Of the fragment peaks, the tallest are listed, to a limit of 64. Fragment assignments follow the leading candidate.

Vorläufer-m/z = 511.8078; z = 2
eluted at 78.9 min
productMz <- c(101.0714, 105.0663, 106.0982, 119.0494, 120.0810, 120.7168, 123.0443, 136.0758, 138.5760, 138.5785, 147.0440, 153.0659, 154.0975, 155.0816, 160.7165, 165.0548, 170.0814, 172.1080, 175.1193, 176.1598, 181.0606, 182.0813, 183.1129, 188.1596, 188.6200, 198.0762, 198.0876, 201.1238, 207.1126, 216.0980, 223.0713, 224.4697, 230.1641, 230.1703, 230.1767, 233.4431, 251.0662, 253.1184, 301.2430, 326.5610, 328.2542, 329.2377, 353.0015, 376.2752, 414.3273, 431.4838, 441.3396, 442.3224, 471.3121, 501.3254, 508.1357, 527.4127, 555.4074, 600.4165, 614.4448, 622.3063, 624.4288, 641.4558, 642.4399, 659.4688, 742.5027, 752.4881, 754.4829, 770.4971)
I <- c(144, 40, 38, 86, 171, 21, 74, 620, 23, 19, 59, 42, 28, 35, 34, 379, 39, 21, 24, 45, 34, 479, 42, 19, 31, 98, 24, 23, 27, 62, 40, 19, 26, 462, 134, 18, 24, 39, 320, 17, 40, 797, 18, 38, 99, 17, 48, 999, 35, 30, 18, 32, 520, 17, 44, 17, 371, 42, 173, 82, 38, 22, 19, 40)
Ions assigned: {"182.0813": "y1", "253.1184": "y2", "329.2377": "b1", "442.3224": "b2", "555.4074": "b3", "642.4399": "b4", "770.4971": "b5", "624.4288": "b4-18", "752.4881": "b5-18", "301.2430": "a1", "414.3273": "a2", "527.4127": "a3", "614.4448": "a4", "742.5027": "a5", "183.1129": "internal-LS-18", "198.0876": "internal-SQ-18", "201.1238": "internal-LS", "216.0980": "internal-SQ", "101.0714": "imm(Q)", "136.0758": "imm(Y)", "230.1703": "intact tag"}
Proposed sequence: [+229.1629]-VILSQAY
Confidence: highly likely
Calculated mass: 1021.6011 Da; Precursor mass error: -0.0 ppm; Share of listed intensity explained: 72%; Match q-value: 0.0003; Protein: Histone H2A.v (His2Av, P08985); Location: 135-141; Protein's organism: Drosophila melanogaster; Observed mass: 1021.601 Da; Peptide ends: one end was not made by the enzyme; Residues whose order the peaks leave open: none

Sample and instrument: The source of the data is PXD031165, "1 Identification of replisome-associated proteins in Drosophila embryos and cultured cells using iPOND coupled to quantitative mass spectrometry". Species sampled: Drosophila melanogaster. Proteolysis was carried out with trypsin. Note that fragmentation was by HCD.